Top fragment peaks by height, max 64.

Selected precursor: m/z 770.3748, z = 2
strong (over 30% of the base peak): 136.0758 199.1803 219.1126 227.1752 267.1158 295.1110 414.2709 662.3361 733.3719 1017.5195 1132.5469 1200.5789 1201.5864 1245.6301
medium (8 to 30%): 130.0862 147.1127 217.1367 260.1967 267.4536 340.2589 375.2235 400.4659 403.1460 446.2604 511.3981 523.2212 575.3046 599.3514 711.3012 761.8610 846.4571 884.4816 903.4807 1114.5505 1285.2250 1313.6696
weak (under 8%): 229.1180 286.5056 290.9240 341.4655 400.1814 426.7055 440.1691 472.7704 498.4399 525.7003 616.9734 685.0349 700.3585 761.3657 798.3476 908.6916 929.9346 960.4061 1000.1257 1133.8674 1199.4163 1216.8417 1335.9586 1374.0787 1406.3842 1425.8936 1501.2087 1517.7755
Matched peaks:
ion	m/z
a2	267.1158
y7	733.3719
b2	295.1110
y11	1132.5469
y6	662.3361
y12	1245.6301
imm Y	136.0758
y10	1017.5195
y2	260.1967
y9	903.4807
y1	147.1127
y8	846.4571
y1-NH3	130.0862
SEAD internal	403.1460
precursor-NH3++	761.8610
b4	523.2212
y3	375.2235
y4	446.2604
y5	575.3046
ID internal	229.1180
precursor-H2O++	761.3657
IDNG internal	400.1814
Proposed peptides:
1. YMIDNGLASEADIK (0.99)
PTMs: none | Chemical formula: C66H106N16O24S | Mass error: +4.1 ppm | Matched intensity: 48% | Backbone bonds with an ion: 12 of 13 | Species: Chlamydomonas reinhardtii | Observed mass: 1538.735 Da | Order not shown by the fragments: Y1-M2

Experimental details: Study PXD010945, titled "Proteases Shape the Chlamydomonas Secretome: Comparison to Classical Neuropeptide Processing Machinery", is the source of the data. Source organism: Chlamydomonas reinhardtii. Sample conditions: material: soluble secretome of mating gametes; extract: SDS-PAGE gel slice, tryptic digest. The protease used was trypsin. Measured on Orbitrap Fusion.